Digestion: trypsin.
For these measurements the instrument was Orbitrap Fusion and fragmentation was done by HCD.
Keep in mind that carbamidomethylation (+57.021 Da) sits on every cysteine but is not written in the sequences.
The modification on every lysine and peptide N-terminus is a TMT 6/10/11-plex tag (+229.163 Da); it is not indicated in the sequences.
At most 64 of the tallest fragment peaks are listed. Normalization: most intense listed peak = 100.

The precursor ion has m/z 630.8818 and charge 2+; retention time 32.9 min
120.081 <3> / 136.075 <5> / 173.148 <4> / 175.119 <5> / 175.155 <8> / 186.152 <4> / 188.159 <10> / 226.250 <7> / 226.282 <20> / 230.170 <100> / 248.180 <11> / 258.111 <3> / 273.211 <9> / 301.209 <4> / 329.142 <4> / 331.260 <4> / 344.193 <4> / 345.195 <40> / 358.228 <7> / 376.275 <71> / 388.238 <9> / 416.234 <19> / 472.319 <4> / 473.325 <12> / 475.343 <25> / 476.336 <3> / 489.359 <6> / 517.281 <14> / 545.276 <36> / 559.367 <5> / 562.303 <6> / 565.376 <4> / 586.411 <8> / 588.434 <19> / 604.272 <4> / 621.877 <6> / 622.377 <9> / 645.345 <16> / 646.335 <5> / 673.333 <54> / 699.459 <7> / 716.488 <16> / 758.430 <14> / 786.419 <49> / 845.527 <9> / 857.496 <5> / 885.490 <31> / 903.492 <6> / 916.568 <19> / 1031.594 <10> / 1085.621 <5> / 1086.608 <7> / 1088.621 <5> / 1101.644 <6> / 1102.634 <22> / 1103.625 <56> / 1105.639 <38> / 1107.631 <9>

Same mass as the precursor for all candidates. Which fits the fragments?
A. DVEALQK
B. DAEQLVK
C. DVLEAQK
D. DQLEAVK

The peptide is DAEQLVK (B). Matched b and y ions by option: 4 for A, 12 for B, 4 for C and 6 for D.

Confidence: 99%
Explained peaks: 230.170 (intact tag); 376.275 (y1); 673.333 (b4); 786.419 (b5); 345.195 (b1); 545.276 (b3); 885.490 (b6); 475.343 (y2); 916.568 (y6); 588.434 (y3); 416.234 (b2); 716.488 (y4); 517.281 (a3); 758.430 (a5); 622.377 (precursor-NH3^2); 388.238 (a2); 845.527 (y5); 699.459 (y4-NH3); 621.877 (precursor-H2O^2); 857.496 (a6); 329.142 (internal-AEQ)